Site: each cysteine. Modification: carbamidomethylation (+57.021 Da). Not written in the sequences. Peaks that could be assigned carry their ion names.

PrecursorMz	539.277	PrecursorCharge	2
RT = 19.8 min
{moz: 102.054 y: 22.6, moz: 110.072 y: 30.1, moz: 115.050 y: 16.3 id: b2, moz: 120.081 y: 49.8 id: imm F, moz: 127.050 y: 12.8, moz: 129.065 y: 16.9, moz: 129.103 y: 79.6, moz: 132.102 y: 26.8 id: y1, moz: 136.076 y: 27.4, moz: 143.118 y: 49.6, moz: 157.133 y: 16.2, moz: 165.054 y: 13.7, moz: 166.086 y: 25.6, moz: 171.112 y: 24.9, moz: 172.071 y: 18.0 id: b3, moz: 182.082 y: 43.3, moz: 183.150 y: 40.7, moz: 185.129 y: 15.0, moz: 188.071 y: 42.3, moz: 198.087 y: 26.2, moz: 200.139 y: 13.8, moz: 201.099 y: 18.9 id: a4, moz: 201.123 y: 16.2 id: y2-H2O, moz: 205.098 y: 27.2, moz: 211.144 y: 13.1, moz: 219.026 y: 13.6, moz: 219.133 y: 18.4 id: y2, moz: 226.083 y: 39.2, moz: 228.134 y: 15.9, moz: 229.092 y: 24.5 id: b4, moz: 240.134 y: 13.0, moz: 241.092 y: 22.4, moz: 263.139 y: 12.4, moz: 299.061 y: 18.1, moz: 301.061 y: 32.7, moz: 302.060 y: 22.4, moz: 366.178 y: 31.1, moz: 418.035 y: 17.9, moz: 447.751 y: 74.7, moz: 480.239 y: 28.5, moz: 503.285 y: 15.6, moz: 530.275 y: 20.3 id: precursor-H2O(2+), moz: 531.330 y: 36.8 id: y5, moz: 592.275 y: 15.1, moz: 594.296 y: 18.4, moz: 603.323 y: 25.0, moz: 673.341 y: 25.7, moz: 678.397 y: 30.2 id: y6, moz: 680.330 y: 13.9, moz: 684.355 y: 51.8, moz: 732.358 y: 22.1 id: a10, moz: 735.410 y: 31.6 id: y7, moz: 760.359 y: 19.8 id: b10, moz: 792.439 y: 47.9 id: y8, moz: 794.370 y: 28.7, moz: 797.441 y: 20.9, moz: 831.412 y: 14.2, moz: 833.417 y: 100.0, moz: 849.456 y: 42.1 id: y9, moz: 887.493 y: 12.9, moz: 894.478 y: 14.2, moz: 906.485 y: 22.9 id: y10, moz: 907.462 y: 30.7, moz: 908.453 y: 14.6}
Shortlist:
1. GGGGGGGFGRVSL, very high, 99%
Modified residues: none
Molecular formula: C45H72N16O15
Share of listed intensity explained: 26%
Backbone bonds with an ion: 10 of 12
Species: Homo sapiens
Measured neutral mass: 1076.539 Da
Residues the ladder does not order: G9-R10

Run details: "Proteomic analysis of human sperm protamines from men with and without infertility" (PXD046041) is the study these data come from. Biological source: Homo sapiens. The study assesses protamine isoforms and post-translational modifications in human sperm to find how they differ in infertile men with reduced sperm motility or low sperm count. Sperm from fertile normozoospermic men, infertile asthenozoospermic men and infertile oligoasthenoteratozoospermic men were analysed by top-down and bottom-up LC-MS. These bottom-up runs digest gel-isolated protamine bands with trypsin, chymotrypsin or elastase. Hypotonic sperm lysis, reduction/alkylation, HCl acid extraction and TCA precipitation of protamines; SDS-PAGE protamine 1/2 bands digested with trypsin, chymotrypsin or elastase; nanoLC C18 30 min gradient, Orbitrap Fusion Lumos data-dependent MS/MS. Conditions of this sample: material: sperm; extract: acid-extracted protamines, gel bands of protamine 1 and 2. Protein digestion was performed with chymotrypsin. Which instrument? Orbitrap Fusion Lumos.